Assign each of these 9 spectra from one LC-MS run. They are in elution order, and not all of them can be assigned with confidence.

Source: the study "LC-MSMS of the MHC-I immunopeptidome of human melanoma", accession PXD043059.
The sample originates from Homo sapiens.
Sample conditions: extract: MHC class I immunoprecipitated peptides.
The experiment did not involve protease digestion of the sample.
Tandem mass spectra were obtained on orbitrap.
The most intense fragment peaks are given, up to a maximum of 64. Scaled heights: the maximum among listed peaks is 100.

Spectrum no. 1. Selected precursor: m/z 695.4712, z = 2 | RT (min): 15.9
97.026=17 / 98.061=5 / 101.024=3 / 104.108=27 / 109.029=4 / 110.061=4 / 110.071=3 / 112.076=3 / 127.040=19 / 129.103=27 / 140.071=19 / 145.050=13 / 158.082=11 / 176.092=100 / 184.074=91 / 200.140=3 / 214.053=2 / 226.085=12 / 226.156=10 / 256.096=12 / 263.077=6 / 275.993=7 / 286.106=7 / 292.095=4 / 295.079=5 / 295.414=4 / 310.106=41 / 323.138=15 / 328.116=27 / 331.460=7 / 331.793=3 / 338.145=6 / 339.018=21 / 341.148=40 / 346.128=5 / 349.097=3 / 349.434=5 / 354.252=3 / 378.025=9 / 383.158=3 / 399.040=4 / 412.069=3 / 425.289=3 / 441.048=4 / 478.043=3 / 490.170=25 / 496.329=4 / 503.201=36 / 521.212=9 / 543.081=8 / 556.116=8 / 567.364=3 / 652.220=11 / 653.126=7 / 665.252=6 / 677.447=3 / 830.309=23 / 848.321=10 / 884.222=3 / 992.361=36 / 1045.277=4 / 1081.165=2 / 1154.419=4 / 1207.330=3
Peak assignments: nothing assigned
Peptide: unknown
Neutral mass: 1388.928 Da

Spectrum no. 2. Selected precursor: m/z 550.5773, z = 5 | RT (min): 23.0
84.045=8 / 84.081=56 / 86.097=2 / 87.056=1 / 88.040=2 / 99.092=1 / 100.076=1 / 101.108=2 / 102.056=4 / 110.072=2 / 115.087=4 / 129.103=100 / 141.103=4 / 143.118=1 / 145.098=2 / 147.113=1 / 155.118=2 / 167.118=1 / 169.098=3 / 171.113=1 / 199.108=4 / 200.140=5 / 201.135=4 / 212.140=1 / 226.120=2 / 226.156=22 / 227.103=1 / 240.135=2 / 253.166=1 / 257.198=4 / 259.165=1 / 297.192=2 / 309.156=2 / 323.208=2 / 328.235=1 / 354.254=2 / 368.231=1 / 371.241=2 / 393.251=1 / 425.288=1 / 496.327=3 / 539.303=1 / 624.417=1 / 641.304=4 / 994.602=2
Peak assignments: nothing assigned
Peptide: not identified
Neutral mass: 2747.850 Da

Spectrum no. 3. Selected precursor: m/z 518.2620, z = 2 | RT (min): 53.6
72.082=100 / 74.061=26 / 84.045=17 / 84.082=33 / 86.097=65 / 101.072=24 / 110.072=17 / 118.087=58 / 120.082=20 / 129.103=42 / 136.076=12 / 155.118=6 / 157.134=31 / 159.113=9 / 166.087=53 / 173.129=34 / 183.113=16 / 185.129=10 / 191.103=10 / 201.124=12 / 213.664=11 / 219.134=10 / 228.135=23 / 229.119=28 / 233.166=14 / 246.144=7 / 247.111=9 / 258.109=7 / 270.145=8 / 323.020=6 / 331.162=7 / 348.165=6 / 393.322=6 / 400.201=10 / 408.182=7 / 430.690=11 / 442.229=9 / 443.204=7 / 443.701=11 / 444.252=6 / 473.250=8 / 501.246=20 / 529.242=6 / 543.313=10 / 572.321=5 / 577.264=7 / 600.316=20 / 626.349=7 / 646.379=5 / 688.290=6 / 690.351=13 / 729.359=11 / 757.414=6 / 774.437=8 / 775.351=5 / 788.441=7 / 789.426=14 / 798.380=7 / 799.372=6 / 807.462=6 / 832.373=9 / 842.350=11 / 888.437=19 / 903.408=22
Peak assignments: nothing assigned
Peptide: no peptide assigned
Neutral mass: 1034.509 Da

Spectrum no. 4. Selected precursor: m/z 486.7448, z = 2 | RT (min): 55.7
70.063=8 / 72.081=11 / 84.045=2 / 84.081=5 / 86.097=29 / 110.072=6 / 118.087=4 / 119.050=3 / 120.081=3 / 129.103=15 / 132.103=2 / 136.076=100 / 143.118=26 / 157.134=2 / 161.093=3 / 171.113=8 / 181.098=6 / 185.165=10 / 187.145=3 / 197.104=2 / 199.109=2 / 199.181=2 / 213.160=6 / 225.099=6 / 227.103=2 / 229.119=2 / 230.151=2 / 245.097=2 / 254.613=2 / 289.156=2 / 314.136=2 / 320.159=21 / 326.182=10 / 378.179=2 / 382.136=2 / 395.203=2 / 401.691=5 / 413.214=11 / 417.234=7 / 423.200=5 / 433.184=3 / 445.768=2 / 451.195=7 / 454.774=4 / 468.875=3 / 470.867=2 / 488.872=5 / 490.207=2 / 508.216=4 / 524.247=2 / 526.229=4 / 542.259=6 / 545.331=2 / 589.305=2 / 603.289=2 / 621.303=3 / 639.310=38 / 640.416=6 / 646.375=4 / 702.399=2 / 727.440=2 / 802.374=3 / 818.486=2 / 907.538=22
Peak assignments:
y(1) +I 132.103
y(3) +HG 326.182
y(4) +S 413.214
y(5) +E 542.259
y(6) +P 639.310
y(6)++ 320.159
y(7) +Y 802.374
y(7)++ 401.691
b(2) +GL 171.113
y(4)-H2O 395.203
y(5)-H2O 524.247
y(6)-H2O 621.303
a(2) 143.118
SH-CO internal 197.104
PE-CO internal 199.109
SH internal 225.099
PE internal 227.103
PES internal 314.136
PESH internal 451.195
PESHG internal 508.216
imm P 70.063
imm E-H2O 84.045
imm L/I 86.097
imm H 110.072
imm Y 136.076
Peptide: GLYPESHGI (confidence 95%)
Molecular formula: C44H65N11O14 | Neutral mass: 971.475 Da

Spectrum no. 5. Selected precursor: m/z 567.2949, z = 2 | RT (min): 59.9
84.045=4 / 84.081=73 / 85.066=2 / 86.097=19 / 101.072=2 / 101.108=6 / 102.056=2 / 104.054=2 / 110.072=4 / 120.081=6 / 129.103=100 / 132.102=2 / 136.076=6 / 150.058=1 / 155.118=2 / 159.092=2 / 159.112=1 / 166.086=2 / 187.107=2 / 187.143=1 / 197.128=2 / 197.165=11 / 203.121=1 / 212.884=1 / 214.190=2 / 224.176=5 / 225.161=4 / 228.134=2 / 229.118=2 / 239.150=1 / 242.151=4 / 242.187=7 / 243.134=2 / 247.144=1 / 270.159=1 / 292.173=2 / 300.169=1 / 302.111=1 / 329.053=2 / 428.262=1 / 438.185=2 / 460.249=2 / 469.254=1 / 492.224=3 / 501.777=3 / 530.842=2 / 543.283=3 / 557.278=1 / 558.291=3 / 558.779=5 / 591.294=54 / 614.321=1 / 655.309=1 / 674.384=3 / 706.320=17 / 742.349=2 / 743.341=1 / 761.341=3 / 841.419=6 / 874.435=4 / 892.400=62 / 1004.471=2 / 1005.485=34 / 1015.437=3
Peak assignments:
y(1) +M 150.058
y(4) +REG 492.224
y(5) +V 591.294
y(6) +D 706.320
y(7) +W 892.400
y(8) +L 1005.485
b(2) +KL 242.187
b(3) +W 428.262
b(2)-H2O 224.176
b(2)-NH3 225.161
a(1) 101.108
a(2) 214.190
p-H2O++ 558.291
p-NH3++ 558.779
LW internal 300.169
imm E-H2O 84.045
imm K-NH3 84.081
imm L/I 86.097
imm E 102.056
imm M 104.054
imm W 159.092
Peptide: KLWDVREGM (confidence 95%)
Molecular formula: C50H80N14O14S | Protein: Guanine nucleotide-binding protein G(I)/G(S)/G(T) subunit beta-1 (GNB1, P62873) | Neutral mass: 1132.575 Da

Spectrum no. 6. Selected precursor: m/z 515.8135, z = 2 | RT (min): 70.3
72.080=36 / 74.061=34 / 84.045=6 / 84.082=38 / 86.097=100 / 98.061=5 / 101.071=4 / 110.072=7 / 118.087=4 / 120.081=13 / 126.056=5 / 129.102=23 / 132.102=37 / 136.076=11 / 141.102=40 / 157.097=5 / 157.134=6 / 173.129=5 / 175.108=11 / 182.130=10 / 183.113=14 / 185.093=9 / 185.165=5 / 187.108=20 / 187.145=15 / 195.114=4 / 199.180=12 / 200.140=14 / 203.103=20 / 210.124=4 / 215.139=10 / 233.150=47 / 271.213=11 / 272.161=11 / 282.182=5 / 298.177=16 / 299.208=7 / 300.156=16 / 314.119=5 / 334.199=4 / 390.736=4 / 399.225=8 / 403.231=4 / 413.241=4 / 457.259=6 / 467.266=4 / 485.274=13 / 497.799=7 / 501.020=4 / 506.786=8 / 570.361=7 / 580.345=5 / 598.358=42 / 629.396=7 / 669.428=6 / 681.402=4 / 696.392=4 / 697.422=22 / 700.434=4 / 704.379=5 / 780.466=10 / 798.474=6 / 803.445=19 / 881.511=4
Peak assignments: nothing assigned
Peptide: unidentified
Neutral mass: 1029.612 Da

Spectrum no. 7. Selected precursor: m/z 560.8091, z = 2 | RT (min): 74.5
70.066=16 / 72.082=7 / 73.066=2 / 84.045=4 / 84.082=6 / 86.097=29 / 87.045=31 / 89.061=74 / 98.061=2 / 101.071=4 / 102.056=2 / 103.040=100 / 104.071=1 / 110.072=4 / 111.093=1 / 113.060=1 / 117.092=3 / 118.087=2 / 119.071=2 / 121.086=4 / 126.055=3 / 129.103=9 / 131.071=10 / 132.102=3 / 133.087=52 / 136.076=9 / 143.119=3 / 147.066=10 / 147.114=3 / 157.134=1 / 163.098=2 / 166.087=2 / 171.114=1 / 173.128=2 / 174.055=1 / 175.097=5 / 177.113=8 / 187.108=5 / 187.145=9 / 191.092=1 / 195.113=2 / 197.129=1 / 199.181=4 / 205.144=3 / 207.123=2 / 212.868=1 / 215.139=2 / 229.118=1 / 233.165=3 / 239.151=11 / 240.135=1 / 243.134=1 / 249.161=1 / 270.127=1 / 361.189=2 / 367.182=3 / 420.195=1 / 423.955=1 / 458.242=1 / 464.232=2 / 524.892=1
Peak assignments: nothing assigned
Peptide: not identified
Neutral mass: 1119.604 Da

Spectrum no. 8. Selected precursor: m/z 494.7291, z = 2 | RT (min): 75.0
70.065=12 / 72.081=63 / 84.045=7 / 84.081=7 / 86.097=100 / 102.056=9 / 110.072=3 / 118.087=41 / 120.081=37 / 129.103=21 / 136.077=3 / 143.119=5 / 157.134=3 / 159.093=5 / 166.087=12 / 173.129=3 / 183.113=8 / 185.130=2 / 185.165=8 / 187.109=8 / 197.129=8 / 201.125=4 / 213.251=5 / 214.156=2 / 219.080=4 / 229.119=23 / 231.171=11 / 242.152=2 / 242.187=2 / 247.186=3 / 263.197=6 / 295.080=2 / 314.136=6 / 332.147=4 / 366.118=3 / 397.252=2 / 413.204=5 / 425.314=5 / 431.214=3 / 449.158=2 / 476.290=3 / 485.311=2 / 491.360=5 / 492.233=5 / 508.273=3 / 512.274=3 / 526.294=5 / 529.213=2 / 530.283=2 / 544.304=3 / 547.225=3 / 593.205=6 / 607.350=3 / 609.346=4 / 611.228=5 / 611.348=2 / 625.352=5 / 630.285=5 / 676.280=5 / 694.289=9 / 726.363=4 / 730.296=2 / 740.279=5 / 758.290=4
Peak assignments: nothing assigned
Peptide: not identified
Neutral mass: 987.444 Da

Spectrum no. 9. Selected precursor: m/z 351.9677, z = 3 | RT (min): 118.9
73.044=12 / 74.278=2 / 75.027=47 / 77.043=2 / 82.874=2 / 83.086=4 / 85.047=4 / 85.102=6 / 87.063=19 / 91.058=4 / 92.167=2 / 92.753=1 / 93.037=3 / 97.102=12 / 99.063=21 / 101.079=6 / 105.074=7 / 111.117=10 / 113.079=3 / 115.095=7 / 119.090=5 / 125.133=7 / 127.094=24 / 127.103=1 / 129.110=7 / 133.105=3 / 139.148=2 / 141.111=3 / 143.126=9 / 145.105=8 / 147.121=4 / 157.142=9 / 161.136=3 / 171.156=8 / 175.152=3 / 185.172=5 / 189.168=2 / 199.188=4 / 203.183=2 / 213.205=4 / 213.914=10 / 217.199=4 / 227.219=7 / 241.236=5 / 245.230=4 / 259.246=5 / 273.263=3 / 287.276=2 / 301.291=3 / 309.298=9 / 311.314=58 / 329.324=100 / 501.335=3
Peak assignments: nothing assigned
Peptide: no peptide assigned
Neutral mass: 1052.881 Da